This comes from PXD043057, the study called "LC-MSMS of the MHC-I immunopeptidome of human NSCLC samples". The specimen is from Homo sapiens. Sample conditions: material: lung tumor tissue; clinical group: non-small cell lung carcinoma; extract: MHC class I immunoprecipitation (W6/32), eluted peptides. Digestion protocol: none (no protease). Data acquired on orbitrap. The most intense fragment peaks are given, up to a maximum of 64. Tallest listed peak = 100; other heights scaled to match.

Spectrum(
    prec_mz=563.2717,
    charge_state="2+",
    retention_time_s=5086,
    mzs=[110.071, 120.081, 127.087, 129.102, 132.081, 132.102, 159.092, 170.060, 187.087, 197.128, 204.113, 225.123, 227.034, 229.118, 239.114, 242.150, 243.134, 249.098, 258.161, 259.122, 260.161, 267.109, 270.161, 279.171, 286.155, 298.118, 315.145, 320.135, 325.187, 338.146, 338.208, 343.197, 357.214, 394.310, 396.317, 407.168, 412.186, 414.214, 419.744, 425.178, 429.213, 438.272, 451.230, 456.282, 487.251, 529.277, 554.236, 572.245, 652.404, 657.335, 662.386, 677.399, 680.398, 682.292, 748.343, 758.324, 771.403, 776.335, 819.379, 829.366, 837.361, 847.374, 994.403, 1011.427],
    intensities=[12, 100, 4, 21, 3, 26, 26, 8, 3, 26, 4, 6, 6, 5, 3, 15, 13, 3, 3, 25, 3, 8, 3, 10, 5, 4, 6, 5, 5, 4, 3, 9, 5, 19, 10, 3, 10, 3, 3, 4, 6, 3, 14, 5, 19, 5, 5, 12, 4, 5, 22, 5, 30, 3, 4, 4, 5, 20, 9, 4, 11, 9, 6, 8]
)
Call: HEASFFGAFL
Confidence: 0.99
Mods: none; Formula: C55H72N12O14; Error: -0.2 ppm; Explained intensity: 38%; Source protein: Tumor necrosis factor ligand superfamily member 10 (TNFSF10, P50591); Protein positions: 270-279; Measured neutral mass: 1124.529 Da
Interpreted peaks: H immonium (110.071); F immonium (120.081); y1 (132.102); a2 (239.114); b2-H2O (249.098); b2 (267.109); y2 (279.171); b3-H2O (320.135); b3 (338.146); b4-H2O (407.168); b4 (425.178); b5-H2O (554.236); b5 (572.245); a7 (748.343); b7-H2O (758.324); b7 (776.335); a8 (819.379); b8-H2O (829.366); b8 (847.374)